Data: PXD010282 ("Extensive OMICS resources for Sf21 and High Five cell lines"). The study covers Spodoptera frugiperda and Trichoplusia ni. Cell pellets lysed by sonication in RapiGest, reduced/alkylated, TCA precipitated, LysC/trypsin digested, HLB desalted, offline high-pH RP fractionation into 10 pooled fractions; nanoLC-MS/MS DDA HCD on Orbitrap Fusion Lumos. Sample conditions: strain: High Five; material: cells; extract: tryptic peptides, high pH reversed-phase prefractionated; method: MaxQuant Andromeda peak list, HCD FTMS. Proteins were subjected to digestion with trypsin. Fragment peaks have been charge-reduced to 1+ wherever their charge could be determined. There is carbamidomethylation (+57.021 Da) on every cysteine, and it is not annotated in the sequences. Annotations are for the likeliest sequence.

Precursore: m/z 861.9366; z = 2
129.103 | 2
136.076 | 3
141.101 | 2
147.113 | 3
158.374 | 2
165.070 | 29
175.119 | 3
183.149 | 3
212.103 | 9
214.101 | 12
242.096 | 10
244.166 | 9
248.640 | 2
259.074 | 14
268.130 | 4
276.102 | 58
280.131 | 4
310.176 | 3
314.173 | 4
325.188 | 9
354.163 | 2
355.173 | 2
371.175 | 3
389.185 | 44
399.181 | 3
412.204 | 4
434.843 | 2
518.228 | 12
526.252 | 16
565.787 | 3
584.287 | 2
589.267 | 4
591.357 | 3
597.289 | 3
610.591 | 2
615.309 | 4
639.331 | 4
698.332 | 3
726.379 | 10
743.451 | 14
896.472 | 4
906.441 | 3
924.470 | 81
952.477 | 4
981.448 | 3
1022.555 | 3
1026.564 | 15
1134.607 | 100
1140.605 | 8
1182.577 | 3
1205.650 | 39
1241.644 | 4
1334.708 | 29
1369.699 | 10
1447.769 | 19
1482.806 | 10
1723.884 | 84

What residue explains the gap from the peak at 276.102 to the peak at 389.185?
A gap of 113.083 fits leucine or isoleucine (L/I), residue mass 113.084.

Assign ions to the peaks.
[(129.103, "y1-H2O"), (136.076, "immonium Y"), (147.113, "y1"), (212.103, "b2-CH4SO"), (259.074, "b2-NH3"), (276.102, "b2"), (310.176, "y2"), (314.173, "internal-LEA"), (325.188, "b3-CH4SO"), (371.175, "b3-H2O"), (389.185, "b3"), (518.228, "b4"), (526.252, "y4"), (589.267, "b5"), (639.331, "y5"), (924.470, "y8"), (1134.607, "y10"), (1205.650, "y11"), (1447.769, "y13")]

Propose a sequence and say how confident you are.
M[+15.9949]QLEAPLPTSISEYK (almost certain, 99%)

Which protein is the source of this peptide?
DNA repair protein complementing XP-C cells homolog (LOC113508369, A0A7E5X1V4, Trichoplusia ni), residues 956 to 970.

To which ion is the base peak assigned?
m/z 1134.607 represents y10, namely the last 10 residues (PLPTSISEYK), charge 1+.

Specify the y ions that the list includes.
y1, y2, y4, y5, y8, y10, y11 and y13.